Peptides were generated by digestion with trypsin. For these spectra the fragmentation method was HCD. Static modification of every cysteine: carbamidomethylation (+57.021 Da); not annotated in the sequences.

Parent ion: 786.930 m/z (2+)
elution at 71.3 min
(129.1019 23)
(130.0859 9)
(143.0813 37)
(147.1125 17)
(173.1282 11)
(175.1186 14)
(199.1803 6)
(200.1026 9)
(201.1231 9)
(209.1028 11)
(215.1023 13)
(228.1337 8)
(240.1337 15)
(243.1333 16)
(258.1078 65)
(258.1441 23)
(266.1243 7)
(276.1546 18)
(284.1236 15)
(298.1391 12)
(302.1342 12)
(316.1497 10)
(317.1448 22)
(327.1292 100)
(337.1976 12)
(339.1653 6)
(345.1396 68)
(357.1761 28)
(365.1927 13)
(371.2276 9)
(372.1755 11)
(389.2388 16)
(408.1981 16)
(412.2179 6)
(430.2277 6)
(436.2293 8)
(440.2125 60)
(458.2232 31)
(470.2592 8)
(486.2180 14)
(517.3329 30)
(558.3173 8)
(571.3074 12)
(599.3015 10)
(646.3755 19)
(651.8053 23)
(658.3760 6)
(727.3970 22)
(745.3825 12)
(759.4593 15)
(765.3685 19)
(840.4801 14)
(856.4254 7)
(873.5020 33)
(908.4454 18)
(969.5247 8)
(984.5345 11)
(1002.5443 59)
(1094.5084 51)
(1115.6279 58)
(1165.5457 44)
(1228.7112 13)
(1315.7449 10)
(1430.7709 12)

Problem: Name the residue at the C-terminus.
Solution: Lysine, i.e. K.

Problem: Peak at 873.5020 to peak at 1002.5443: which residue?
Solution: The difference is 129.0423, which corresponds to glutamate (E), residue mass 129.0426.

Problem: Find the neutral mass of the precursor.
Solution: Result 1571.845 Da; calc: (m/z − 1.00728) × 2.

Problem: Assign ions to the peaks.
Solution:
y(1) 147.1125
y(2) 276.1546
y(3) 389.2388
y(4) 517.3329
y(5) 646.3755
y(6) 759.4593
y(7) 873.5020
y(8) 1002.5443
y(9) 1115.6279
y(9)++ 558.3173
y(10) 1228.7112
y(11) 1315.7449
y(11)++ 658.3760
y(12) 1430.7709
b(1) 143.0813
b(2) 258.1078
b(3) 345.1396
b(4) 458.2232
b(5) 571.3074
y(1)-H2O 129.1019
y(1)-NH3 130.0859
y(2)-H2O 258.1441
y(3)-H2O 371.2276
y(8)-H2O 984.5345
b(3)-H2O 327.1292
b(4)-H2O 440.2125
a(3) 317.1448
a(4) 430.2277
SL-CO internal 173.1282
SL internal 201.1231
NL internal 228.1337
LE internal 243.1333
DSL-H2O internal 298.1391
DSL internal 316.1497
LEN-H2O internal 339.1653
LEN internal 357.1761
LLEN internal 470.2592
ENLE internal 486.2180

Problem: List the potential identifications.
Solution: (carb)-VDSLLENLEKIEK - confident, 99%

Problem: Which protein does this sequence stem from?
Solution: Heterogeneous nuclear ribonucleoprotein C-like 1 (HNRNPCL1, O60812), residues 194 to 206; number of other genes with the same peptide: 4.

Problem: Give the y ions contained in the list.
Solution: y1, y2, y3, y4, y5, y6, y7, y8, y9, y10, y11 and y12.

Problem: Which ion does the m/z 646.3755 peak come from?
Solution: What appears at m/z 646.3755 is y(5), namely the last 5 residues (EKIEK), charge 1+.